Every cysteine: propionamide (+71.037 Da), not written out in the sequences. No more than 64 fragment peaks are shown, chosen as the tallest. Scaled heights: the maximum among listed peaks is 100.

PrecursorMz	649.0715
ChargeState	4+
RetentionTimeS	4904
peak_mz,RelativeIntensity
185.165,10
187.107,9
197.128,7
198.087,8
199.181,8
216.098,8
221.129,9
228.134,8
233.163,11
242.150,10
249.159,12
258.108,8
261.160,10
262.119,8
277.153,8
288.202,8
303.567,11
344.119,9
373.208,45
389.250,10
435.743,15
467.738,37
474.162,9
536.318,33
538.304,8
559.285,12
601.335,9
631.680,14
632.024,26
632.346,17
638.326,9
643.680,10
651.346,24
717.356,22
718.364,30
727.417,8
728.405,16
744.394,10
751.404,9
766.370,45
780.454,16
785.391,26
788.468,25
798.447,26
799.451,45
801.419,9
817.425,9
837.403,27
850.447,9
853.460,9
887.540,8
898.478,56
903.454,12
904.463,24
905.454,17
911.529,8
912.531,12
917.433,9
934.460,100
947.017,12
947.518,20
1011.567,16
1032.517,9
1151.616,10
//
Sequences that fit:
1. FLTHTQGLLGTFNNDPADDFTLR | 99%
Modifications: none; Chemical formula: C116H173N31O37; Theoretical neutral mass: 2592.2609 Da; Precursor error: -1.5 ppm; Share of listed intensity explained: 42%; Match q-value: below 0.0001; Neutral mass: 2592.257 Da; Residues the ladder does not order: F1-L2, T3-G7, G10-D15, L22-R23
Peak assignments: 233.163: a2; 261.160: b2; 262.119: int. FN; 288.202: y2; 344.119: int. NND; 389.250: y3; 467.738: y8(2+); 536.318: y4; 651.346: y5; 766.370: y6; 785.391: b7; 837.403: y7; 898.478: b8; 905.454: b17-18(2+); 917.433: y8-17; 934.460: y8; 1011.567: b9; 1151.616: b11-18
Likely interfering peptide: KLAEWVAIQSVSAWPEK/3 at m/z 648.02, with 373.208: y3; 559.285: y4; 717.356: y6; 727.417: b6; 798.447: b7; 903.454: y8; 911.529: b8

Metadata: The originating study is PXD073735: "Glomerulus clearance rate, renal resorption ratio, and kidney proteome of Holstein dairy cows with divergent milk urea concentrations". The biological source of the sample is Bos taurus. Conditions of this sample: strain: German Holstein; material: kidney cortex and medulla; medium: total mixed ration, 15% crude protein. Protein digestion was performed with trypsin. Instrument = Q Exactive HF.